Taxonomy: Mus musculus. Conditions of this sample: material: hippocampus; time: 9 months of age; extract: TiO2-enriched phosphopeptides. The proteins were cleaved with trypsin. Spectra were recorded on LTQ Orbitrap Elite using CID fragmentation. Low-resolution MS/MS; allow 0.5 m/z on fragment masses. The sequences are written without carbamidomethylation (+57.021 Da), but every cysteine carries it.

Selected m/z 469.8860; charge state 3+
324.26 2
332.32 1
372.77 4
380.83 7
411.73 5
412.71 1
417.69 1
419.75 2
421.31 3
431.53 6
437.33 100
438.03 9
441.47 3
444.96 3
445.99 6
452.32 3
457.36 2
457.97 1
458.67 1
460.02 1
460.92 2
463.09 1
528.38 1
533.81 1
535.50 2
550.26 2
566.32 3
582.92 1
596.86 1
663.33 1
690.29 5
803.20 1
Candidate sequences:
- SQHQS(+79.97)PPPPQPK, 90%
- S(+79.97)QHQSPPPPQPK, 5%
Modified residues: phosphorylation on S5
Elemental formula: C58H91N18O21P
Calculated mass: 1406.6344 Da
Share of listed intensity explained: 67%
Protein match: Polyadenylate-binding protein-interacting protein 1 (Paip1, F6Y616)
Residues: 43-54
Protein's organism: Mus musculus
Fragment ions for the first candidate: {"b6-H3PO4²⁺": 324.26, "b7-H3PO4²⁺": 372.77, "y7²⁺": 380.83, "b8-H3PO4²⁺": 421.31, "precursor-H3PO4³⁺": 437.33, "y4-NH3": 452.32, "y5": 566.32}